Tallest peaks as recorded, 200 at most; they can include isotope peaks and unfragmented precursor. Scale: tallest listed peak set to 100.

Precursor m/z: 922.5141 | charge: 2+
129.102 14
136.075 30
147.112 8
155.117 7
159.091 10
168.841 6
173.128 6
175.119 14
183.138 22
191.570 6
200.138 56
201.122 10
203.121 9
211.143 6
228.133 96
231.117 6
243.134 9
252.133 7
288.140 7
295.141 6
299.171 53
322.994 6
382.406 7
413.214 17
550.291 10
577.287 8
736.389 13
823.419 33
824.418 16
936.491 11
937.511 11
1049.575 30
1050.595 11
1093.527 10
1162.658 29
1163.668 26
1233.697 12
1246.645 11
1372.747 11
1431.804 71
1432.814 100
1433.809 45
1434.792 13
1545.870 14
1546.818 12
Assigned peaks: y1 = 175.119 | y4 = 550.291 | y6 = 736.389 | y7 = 823.419 | y8 = 936.491 | y9 = 1049.575 | y10 = 1162.658 | y11 = 1233.697 | y13 = 1431.804 | y14 = 1545.870 | b2 = 228.133 | b3 = 299.171 | b4 = 413.214 | a2 = 200.138 | int LS-CO = 173.128 | int LS = 201.122 | int VM-CO = 203.121 | int VM = 231.117 | y7 iso1 = 824.418 | y10 iso1 = 1163.668 | y13 iso1 = 1432.814 | y13 iso2 = 1433.809
Potential peptides:
1. NLANPTALLLSSVMMLR | 99%
Mods: none
Elemental formula: C80H142N22O23S2
Mass error: +4.2 ppm
Share of listed intensity explained: 74%
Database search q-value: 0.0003
Stretches of unproven order: N1-L2, P5-T6, S12-V13, M14-L16

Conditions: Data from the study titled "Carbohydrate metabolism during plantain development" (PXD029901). Sample from Musa AAB Group. The sample: material: fruit pulp; extract: phenol extraction, ammonium acetate precipitation, tryptic digest. Proteolysis: trypsin. The mass spectrometer was Q Exactive.